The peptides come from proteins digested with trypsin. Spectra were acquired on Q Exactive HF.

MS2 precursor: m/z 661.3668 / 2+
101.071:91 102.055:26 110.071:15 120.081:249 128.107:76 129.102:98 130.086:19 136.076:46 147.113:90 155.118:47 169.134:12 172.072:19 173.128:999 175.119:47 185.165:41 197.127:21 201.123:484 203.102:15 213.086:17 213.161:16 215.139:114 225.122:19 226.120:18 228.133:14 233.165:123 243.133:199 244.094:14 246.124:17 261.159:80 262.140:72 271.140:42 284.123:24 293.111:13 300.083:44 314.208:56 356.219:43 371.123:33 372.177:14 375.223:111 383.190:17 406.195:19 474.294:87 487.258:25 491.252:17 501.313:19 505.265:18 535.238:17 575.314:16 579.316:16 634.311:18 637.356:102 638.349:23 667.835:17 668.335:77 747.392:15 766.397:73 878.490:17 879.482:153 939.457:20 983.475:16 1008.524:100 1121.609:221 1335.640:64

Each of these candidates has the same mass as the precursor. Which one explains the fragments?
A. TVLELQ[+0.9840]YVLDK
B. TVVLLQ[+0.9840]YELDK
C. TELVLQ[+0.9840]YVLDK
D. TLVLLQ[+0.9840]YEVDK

Answer: A
Matching the b and y ions to the spectrum gives 11 for A, 5 for B, 7 for C and 5 for D.

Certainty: 0.99
Matched peaks: 102.06 (imm. E), 129.10 (y1-H2O), 130.09 (y1-NH3), 136.08 (imm. Y), 147.11 (y1), 173.13 (a2), 185.17 (internal VL-CO), 201.12 (b2), 213.16 (internal VL), 215.14 (internal LE-CO), 225.12 (internal LE-H2O), 243.13 (internal LE), 262.14 (y2), 293.11 (internal Q[+0.9840]Y), 314.21 (b3), 356.22 (internal LEL), 372.18 (internal ELQ[+0.9840]), 375.22 (y3), 406.20 (internal LQ[+0.9840]Y), 474.29 (y4), 491.25 (internal YVLD), 505.27 (internal LQ[+0.9840]YV), 535.24 (internal ELQ[+0.9840]Y), 637.36 (y5), 766.40 (y6), 879.48 (y7), 1008.52 (y8), 1121.61 (y9)